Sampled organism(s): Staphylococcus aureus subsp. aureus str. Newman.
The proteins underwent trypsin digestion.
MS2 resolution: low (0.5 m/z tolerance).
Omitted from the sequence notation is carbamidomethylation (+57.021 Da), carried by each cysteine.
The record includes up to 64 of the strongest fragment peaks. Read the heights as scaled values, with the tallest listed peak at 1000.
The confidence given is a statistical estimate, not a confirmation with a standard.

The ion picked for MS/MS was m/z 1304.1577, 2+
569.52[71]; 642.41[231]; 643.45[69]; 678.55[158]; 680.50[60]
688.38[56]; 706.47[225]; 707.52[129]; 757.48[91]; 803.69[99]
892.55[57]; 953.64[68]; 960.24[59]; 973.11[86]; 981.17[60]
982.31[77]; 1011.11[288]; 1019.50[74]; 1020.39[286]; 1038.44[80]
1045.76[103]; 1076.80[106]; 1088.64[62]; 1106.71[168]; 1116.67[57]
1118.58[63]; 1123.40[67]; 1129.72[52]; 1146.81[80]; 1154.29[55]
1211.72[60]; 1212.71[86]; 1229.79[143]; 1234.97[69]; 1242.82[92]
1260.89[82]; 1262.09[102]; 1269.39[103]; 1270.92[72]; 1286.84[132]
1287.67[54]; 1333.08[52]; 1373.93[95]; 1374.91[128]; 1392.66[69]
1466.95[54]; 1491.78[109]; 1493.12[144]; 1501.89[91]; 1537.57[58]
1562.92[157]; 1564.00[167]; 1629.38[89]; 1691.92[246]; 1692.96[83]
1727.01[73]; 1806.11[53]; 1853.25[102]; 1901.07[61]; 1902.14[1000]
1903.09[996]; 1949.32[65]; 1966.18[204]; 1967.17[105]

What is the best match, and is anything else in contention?
  ALAEALHPIEAWAQSYVDLTDQR(+10) 99%

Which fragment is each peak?
1902.14 (y16); 1903.09 (y16 iso1); 1011.11 (y17-H2O++); 1020.39 (y17++); 1691.92 (y14); 642.41 (y5); 706.47 (b7); 1966.18 (b18); 1106.71 (y9); 1564.00 (y13 iso1); 678.55 (a7); 1562.92 (y13); 707.52 (b7 iso1); 1491.78 (y12); 1076.80 (y18++); 1967.17 (b18 iso1); 1045.76 (b10); 803.69 (b8); 1373.93 (b13); 757.48 (y6); 1501.89 (b14); 1692.96 (y14 iso1); 1019.50 (y8); 569.52 (b6); 643.45 (y5 iso1); 1234.97 (y10); 1116.67 (b11); 688.38 (b7-H2O)

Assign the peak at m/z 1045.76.
It is b10 at m/z 1045.76: the first 10 residues (ALAEALHPIE), charge 1+.

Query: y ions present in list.
y5, y6, y8, y9, y10, y12, y13, y14, y16, y17 and y18.

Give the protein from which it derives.
HTH hxlR-type domain-containing protein (NWMN_2027, A0A0H3K9R2), residues 87 to 109.